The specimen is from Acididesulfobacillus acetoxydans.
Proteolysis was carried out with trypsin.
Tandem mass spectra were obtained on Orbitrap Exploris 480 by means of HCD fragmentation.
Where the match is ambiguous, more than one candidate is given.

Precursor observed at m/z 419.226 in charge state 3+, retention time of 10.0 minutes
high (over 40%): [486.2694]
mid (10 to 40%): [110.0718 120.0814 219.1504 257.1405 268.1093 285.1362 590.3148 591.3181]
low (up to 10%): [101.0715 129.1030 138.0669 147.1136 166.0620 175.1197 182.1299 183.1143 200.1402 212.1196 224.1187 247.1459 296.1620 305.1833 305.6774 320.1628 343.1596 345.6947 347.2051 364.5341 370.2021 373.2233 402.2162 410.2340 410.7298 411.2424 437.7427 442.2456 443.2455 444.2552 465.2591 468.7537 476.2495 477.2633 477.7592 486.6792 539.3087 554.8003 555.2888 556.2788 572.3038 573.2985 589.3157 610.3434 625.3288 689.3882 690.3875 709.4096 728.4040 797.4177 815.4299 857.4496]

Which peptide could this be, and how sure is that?
#1 FHPERLEATR (confidence 99%)

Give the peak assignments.
110.0718: imm H, 120.0814: imm F, 175.1197: y1, 257.1405: a2, 285.1362: b2, 347.2051: y3, 370.2021: y9^3, 373.2233: y6^2, 437.7427: y7^2, 476.2495: y4, 477.2633: y8-H2O^2, 477.7592: y8-NH3^2, 486.2694: y8^2, 554.8003: y9^2, 572.3038: y5-NH3, 728.4040: y6-NH3, 857.4496: y7-NH3